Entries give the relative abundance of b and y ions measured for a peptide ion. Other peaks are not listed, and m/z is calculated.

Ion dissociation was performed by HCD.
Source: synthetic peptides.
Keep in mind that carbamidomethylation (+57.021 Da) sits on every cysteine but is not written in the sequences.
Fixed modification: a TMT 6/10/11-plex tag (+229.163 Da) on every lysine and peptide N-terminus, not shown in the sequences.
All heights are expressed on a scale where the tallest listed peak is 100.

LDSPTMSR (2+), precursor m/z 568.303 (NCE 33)
175.119 45 y1+
262.151 4 y2+
343.254 22 b1+
393.191 3 y3+
458.281 100 b2+
545.313 26 b3+
591.292 13 y5+
678.324 96 y6+
743.414 32 b5+
793.351 22 y7+
874.454 18 b6+
961.486 14 b7+

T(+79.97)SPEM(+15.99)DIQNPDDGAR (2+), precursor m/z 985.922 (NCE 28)
175.119 8 y1+
303.178 100 y3+
411.184 51 b1+
418.204 42 y4+
498.216 20 b2+
595.269 3 b3+
630.284 25 y6+
724.312 7 b4+
737.317 3 y13++
744.327 15 y7+
780.833 2 y14++
871.347 2 b5+
872.386 9 y8+
985.470 89 y9+
1099.458 5 b7+
1100.497 7 y10+
1227.517 6 b8+
1247.532 3 y11+
1341.560 7 b9+
1473.627 18 y13+
1553.639 8 b11+
1560.659 16 y14+
1668.666 11 b12+

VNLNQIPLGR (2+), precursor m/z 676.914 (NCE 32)
175.119 34 y1+
232.140 9 y2+
329.239 57 b1+
345.224 3 y3+
442.277 69 y4+
443.282 47 b2+
555.361 15 y5+
556.366 24 b3+
670.409 28 b4+
683.420 11 y6+
797.463 27 y7+
798.467 97 b5+
910.547 20 y8+
911.551 100 b6+
1024.590 71 y9+
1121.688 6 b8+
1178.709 16 b9+

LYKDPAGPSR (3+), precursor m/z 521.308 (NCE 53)
175.119 34 y1+
262.151 2 y2+
343.254 30 b1+
359.204 6 y3+
416.225 11 y4+
432.291 8 b3++
487.262 7 y5+
489.805 36 b4++
506.318 11 b2+
538.331 2 b5++
573.850 3 b6++
584.315 100 y6+

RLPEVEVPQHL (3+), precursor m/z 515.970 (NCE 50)
132.102 1 y1+
193.639 5 b1++
269.161 19 y2+
298.708 2 b3++
363.229 47 b4++
386.271 10 b1+
412.763 15 b5++
477.285 100 b6++
494.272 1 y4+
499.355 3 b2+
526.819 10 b7++
725.451 14 b4+
824.519 6 b5+
953.562 28 b6+
1052.630 2 b7+

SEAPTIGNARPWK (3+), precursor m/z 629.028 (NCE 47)
317.202 40 b1+
330.208 6 y3++
376.276 70 y1+
443.777 2 y5++
446.245 100 b2+
517.282 79 b3+
562.355 27 y2+
613.838 2 b10++
614.335 12 b4+
636.375 1 y9++
659.408 58 y3+
684.901 4 y10++
715.382 34 b5+
720.420 3 y11++
828.466 4 b6+
885.488 6 b7+
999.531 3 b8+
1057.610 4 y7+
1070.568 3 b9+
1170.694 2 y8+
1271.742 2 y9+
1368.795 4 y10+

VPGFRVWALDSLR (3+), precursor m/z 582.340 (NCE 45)
175.119 90 y1+
288.203 8 y2+
329.239 84 b1+
375.235 100 y3+
393.745 16 b5++
426.291 2 b2+
483.313 27 b3+
490.262 13 y4+
536.319 7 b7++
571.837 18 b8++
603.346 15 y5+
628.379 6 b9++
630.381 9 b4+
631.854 1 y10++
660.365 1 y11++
674.383 28 y6+
685.893 32 b10++
708.891 18 y12++
729.409 4 b11++
860.462 27 y7+
959.531 12 y8+
1071.630 1 b7+
1142.667 2 b8+
1370.778 1 b10+

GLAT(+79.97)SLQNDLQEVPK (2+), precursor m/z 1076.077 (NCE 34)
287.192 6 b1+
376.276 11 y1+
400.276 11 b2+
471.313 10 b3+
473.328 100 y2+
572.397 13 y3+
701.440 6 y4+
829.498 4 y5+
852.443 2 b6+
942.582 10 y6+
980.502 3 b7+
1057.609 3 y7+
1171.652 4 y8+
1209.571 4 b9+
1299.711 2 y9+
1412.795 2 y10+
1499.827 5 y11+
1579.757 3 b12+
1678.825 3 b13+